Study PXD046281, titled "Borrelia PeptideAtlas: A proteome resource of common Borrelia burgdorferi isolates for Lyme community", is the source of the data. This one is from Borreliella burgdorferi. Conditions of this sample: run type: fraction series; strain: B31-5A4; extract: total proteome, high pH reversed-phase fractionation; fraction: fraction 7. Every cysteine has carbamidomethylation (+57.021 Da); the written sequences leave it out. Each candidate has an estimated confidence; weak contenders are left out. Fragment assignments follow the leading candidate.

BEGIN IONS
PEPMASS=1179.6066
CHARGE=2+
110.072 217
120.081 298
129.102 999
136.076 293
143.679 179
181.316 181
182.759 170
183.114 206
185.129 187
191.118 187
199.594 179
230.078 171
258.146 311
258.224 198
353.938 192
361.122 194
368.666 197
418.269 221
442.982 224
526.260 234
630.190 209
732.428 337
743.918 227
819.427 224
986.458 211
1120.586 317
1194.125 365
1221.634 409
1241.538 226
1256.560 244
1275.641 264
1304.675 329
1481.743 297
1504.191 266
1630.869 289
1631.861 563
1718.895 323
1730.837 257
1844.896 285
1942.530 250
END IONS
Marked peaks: -
Best hit: unassigned
Measured neutral mass: 2357.199 Da